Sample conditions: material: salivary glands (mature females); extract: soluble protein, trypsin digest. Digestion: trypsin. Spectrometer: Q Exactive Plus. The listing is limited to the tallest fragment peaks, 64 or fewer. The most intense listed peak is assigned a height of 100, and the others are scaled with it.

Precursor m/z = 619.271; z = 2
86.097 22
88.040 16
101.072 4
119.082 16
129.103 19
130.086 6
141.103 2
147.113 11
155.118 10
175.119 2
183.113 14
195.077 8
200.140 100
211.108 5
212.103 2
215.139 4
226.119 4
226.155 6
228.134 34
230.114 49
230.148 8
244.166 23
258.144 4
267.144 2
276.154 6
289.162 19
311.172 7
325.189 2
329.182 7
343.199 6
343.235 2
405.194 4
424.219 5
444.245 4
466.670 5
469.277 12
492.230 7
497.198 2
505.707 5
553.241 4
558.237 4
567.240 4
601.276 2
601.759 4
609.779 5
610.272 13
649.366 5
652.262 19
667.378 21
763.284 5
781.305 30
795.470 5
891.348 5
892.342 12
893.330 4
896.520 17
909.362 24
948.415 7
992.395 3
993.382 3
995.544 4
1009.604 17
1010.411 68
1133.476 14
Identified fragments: 200.140 a2, 1010.411 y8, 230.114 int. TQ, 228.134 b2, 781.305 y6, 909.362 y7, 86.097 immonium L/I, 652.262 y5, 129.103 y1-H2O, 610.272 parent-H2O²⁺, 892.342 y7-NH3, 147.113 y1, 492.230 y4, 311.172 b3-H2O, 329.182 b3, 276.154 y2, 343.199 int. LTQ, 130.086 y1-NH3, 211.108 b2-NH3, 891.348 y7-H2O, 505.707 y8²⁺, 215.139 int. LT, 405.194 y3, 101.072 immonium Q, 553.241 y9-H2O²⁺, 258.144 y2-H2O, 993.382 y8-NH3, 992.395 y8-H2O, 325.189 int. LTQ-H2O, 212.103 int. TQ-H2O, 497.198 y8-NH3²⁺
Best hit: NLTQEC[Carbamidomethyl]SEEK
Match probability: 0.99
PTMs: carbamidomethylation on C6 | Molecular formula: C48H80N14O22S | Cleavages seen: 8 of 9 | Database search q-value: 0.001 | Observed mass: 1236.527 Da | Residues the ladder does not order: N1-L2